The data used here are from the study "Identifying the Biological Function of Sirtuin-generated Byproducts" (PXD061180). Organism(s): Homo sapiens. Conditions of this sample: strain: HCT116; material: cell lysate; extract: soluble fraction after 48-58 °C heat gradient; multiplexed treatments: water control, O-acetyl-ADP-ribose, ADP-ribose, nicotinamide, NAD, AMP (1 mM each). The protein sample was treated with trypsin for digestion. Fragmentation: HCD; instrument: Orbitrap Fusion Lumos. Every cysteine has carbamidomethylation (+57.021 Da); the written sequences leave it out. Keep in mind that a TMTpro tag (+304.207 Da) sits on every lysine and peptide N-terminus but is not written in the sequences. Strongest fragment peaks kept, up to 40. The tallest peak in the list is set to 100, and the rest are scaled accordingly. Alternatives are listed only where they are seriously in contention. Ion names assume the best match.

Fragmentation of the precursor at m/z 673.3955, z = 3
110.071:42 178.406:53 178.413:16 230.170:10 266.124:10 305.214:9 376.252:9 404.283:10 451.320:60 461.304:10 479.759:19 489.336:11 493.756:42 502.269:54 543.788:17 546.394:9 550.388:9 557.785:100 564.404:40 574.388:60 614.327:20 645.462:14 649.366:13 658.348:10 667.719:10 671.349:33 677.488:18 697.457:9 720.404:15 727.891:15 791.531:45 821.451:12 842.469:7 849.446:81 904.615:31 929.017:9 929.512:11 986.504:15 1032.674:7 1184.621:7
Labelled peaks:
451.320 → y1+ +K
564.404 → y2+ +I
677.488 → y3+ +L
791.531 → y4+ +N
904.615 → y5+ +I
1032.674 → y6+ +Q
376.252 → b1+ +A
489.336 → b2+ +L
649.366 → b3+ +C
720.404 → b4+ +A
849.446 → b5+ +E
986.504 → b6+ +H
493.756 → b6++
557.785 → b7++ +Q
614.327 → b8++ +I
671.349 → b9++ +N
727.891 → b10++ +L
546.394 → y2-H2O+
821.451 → a5+
667.719 → precursor-NH3+++
266.124 → internal-HQ
110.071 → imm H
305.214 → tag ion
Ranked matches: {"ALCAEHQINLIK": "99%"}
Modifications: only the fixed ones
Mass error: +0.4 ppm
Matched intensity: 67%
Termini: one end was not made by the enzyme
Residues whose order the peaks leave open: none